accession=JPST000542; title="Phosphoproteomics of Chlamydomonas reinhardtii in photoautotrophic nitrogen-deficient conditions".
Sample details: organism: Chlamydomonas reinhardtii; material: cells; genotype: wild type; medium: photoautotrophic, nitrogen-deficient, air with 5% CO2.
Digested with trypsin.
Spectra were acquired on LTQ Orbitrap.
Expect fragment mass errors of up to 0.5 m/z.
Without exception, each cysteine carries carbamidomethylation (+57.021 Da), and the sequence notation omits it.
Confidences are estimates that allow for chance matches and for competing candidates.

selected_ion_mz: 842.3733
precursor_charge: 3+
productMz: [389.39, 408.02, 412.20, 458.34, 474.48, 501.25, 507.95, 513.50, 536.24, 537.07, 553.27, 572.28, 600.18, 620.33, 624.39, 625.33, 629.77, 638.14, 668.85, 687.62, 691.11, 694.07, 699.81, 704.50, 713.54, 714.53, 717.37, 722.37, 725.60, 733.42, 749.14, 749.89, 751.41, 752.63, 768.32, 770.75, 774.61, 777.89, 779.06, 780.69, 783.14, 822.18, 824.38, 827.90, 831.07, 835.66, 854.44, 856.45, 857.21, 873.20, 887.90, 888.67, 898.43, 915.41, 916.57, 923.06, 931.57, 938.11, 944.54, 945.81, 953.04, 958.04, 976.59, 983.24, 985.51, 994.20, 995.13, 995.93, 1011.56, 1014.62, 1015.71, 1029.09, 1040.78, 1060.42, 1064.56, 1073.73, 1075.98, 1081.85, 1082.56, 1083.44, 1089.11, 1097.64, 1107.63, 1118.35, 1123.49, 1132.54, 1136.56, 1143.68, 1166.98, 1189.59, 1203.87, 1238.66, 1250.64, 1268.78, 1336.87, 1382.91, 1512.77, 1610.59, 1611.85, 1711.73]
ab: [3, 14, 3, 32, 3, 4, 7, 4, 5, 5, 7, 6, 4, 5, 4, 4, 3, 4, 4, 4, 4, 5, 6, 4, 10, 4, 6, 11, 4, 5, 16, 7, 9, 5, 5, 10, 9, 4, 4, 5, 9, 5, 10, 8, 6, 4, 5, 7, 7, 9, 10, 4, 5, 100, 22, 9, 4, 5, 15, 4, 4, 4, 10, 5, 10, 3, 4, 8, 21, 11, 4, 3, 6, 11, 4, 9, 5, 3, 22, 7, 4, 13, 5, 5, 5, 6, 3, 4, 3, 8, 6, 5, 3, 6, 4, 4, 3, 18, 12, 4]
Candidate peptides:
* ICDFGSAM[Oxidation]LAGENEVTPY[Phospho]LVSR: favoured
* ICDFGSAM[Oxidation]LAGENEVTPYLVS[Phospho]R: outside chance
* ICDFGSAM[Oxidation]LAGENEVT[Phospho]PYLVSR: outside chance
Interpreted peaks (top candidate): y6^2+ = 408.02; y7^2+ = 458.34; y4 = 474.48; b4 = 536.24; y11^2+ = 694.07; y12-18^2+ = 713.54; y5 = 717.37; y12^2+ = 722.37; b7-18 = 733.42; y13-18^2+ = 749.14; b7 = 751.41; b16^2+ = 856.45; y15^2+ = 887.90; b8 = 898.43; y7 = 915.41; y7 isotope = 916.57; b9 = 1011.56; y8 = 1014.62; y8 isotope = 1015.71; b10-18 = 1064.56; b10 = 1082.56; b10 isotope = 1083.44; b20^2+ = 1132.54; y9 = 1143.68; b12-18 = 1250.64; b16 = 1711.73